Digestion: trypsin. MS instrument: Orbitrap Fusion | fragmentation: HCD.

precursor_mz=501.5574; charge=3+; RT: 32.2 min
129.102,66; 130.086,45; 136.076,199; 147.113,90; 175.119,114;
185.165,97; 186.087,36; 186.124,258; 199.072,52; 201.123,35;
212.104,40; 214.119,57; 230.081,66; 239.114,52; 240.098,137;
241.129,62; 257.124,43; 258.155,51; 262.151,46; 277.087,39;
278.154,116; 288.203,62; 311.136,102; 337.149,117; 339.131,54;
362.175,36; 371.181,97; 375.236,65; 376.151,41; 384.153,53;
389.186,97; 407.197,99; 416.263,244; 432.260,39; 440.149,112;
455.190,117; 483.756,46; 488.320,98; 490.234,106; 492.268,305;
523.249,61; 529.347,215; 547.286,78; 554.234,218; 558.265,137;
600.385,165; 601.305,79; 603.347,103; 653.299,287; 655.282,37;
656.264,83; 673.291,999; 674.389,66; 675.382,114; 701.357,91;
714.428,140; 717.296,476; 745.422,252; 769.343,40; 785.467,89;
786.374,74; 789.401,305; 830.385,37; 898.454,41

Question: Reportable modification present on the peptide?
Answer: Yes, specifically oxidation on M9.

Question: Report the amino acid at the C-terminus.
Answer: Lysine, K.

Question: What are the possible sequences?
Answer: TREGNDLYM[Oxidation]EMK
How sure: confident

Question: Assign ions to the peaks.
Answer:
m/z 673.29: b6
m/z 717.30: y5
m/z 653.30: y5-CH4SO
m/z 554.23: y4
m/z 136.08: immonium Y
m/z 558.27: b5
m/z 337.15: b6²⁺
m/z 278.15: y2
m/z 440.15: int YM[Oxidation]E
m/z 490.23: y4-CH4SO
m/z 407.20: y3
m/z 389.19: y3-H2O
m/z 147.11: y1
m/z 656.26: b6-NH3
m/z 786.37: b7
m/z 129.10: y1-H2O
m/z 241.13: b2-NH3
m/z 258.16: b2
m/z 130.09: y1-NH3
m/z 769.34: b7-NH3
m/z 655.28: b6-H2O
m/z 830.39: y6

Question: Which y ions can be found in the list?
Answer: y1, y2, y3, y4, y5 and y6.